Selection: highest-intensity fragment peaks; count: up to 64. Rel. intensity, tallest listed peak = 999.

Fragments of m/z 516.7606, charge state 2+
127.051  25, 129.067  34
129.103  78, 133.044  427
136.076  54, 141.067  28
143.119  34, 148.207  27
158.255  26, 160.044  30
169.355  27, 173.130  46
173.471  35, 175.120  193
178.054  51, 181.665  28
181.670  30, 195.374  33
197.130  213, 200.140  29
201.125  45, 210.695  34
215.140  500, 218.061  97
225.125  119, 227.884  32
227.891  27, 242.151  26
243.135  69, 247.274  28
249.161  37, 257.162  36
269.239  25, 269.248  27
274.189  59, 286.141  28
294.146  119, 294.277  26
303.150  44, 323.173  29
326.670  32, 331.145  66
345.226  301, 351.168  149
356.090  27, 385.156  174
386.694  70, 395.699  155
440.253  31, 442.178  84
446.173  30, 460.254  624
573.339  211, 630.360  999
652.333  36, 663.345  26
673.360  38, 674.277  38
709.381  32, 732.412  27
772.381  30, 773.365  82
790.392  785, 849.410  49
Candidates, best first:
1. ELC[Carbamidomethyl]GIDAVR [near certain, 99%]
PTMs: carbamidomethylation on C3
Chemical formula: C42H73N13O15S
Error: -0.3 ppm
Cleavages seen: 7 of 8
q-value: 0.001
Source protein: PPC domain-containing protein (KsCSTR_41640, Q1PXL8)
Position in protein: 123-131
Taxon: Kuenenia stuttgartiensis
Precursor neutral mass: 1031.507 Da
Order not shown by the fragments: E1-L2
Peak annotations: 133.044 = imm. C(cam) | 175.120 = y1 | 215.140 = a2 | 218.061 = internal-C[Carbamidomethyl]G | 225.125 = b2-H2O | 243.135 = b2 | 257.162 = y2-NH3 | 274.189 = y2 | 286.141 = internal-GID | 331.145 = internal-LC[Carbamidomethyl]G | 345.226 = y3 | 385.156 = b3-H2O | 386.694 = y7-H2O++ | 395.699 = y7++ | 442.178 = b4-H2O | 446.173 = internal-C[Carbamidomethyl]GID | 460.254 = y4 | 573.339 = y5 | 630.360 = y6 | 772.381 = y7-H2O | 773.365 = y7-NH3 | 790.392 = y7

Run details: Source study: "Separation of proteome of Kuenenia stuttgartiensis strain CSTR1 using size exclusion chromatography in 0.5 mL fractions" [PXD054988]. The sample analysed here came from Candidatus Kuenenia stuttgartensis. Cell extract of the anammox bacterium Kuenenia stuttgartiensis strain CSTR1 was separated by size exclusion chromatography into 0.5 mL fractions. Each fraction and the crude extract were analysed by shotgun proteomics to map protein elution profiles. The sample: run type: fraction series; strain: CSTR1; material: cell extract; extract: size exclusion fraction F18 (0.5 mL); fraction: F18. Digestion: trypsin. MS/MS on Orbitrap Fusion, fragmentation by HCD.